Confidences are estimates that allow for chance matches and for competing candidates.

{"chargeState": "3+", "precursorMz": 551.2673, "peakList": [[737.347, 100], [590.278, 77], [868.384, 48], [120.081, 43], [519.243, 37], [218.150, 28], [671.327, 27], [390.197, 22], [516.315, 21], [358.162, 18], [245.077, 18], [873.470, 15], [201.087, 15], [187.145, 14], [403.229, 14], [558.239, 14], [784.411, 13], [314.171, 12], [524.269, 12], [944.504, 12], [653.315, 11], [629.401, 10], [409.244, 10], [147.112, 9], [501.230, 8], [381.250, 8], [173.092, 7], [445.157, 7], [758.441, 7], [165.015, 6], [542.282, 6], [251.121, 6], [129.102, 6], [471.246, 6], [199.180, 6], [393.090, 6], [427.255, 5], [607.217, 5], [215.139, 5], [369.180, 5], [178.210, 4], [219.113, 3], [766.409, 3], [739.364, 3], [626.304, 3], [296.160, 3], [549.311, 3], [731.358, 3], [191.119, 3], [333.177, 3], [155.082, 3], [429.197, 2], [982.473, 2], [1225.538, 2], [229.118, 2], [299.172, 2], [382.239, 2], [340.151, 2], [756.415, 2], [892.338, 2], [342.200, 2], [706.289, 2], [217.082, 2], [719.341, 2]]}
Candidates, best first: {"EALIDELMFAEGDAK": "very high"}
Modifications: none; Formula: C72H114N16O26S; Mass error: -0.6 ppm; Intensity explained: 76%; Cleavages seen: 13 of 14; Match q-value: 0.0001; Neutral mass: 1650.780 Da; Stretches of unproven order: E1-A2
Peak identities: 147.11 is y1, 218.15 is y2, 333.18 is y3, 390.20 is y4, 519.24 is y5, 590.28 is y6, 737.35 is y7, 369.18 is y7^2+, 868.38 is y8, 1225.54 is y11, 201.09 is b2, 314.17 is b3, 427.26 is b4, 542.28 is b5, 671.33 is b6, 784.41 is b7, 129.10 is y1-18, 501.23 is y5-18, 251.12 is y5-18^2+, 719.34 is y7-18, 296.16 is b3-18, 409.24 is b4-18, 524.27 is b5-18, 653.32 is b6-18, 173.09 is a2, 756.42 is a7, 191.12 is internal FA-28, 217.08 is internal DE-28, 219.11 is internal FA, 229.12 is internal ID, 245.08 is internal DE, 340.15 is internal IDE-18, 342.20 is internal LID, 358.16 is internal IDE, 471.25 is internal LIDE, 120.08 is F immonium

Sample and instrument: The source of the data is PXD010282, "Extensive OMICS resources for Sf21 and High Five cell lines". Species listed for the study: Spodoptera frugiperda and Trichoplusia ni. Recorded for this sample: strain: High Five; material: cells; extract: tryptic peptides, high pH reversed-phase prefractionated; method: MaxQuant Andromeda peak list, HCD FTMS. Enzymatic digestion was performed using trypsin. The peak lists were processed by MaxQuant, which moves fragments of known charge to their 1+ m/z.